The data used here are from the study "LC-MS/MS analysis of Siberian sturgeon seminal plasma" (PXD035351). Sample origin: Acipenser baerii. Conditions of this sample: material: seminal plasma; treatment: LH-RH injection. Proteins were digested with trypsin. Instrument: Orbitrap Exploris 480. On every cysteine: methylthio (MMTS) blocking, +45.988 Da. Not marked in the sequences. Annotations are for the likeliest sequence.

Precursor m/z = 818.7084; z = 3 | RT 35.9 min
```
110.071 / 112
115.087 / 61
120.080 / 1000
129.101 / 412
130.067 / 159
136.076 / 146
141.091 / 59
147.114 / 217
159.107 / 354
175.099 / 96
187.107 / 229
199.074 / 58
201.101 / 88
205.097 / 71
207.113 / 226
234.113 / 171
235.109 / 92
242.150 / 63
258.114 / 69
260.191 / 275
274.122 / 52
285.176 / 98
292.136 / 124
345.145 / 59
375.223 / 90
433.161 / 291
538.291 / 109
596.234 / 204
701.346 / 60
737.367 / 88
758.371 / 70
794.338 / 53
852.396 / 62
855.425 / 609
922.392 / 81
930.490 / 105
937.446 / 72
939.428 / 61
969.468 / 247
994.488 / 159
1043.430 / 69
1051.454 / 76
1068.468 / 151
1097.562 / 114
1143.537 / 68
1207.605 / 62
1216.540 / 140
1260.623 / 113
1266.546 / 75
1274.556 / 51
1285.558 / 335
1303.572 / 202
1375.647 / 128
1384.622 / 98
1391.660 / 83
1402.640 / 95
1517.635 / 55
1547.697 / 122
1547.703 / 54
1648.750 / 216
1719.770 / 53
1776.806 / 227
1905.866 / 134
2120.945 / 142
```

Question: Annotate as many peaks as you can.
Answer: y1 = 147.114; y3 = 375.223; y4 = 538.291; y5 = 701.346; y6 = 758.371; y7 = 855.425; y8 = 969.468; y9 = 1097.562; y10 = 1260.623; y11 = 1375.647; y13 = 1547.703; y14 = 1648.750; y15 = 1719.770; y16 = 1776.806; y17 = 1905.866; y20 = 2120.945; b2 = 187.107; y1-H2O = 129.101; int. FG = 205.097; int. SF-CO = 207.113; int. SF = 235.109; int. PGYYD = 596.234; imm. F = 120.080; imm. Y = 136.076

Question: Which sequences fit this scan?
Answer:
- VSFGSAEGATGDDYKNPGYYDIK, 99%

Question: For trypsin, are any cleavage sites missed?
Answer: Count: 1. Location: after K15.

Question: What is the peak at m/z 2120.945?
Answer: Assignment for m/z 2120.945: y20, i.e. the last 20 residues (GSAEGATGDDYKNPGYYDIK), charge 1+.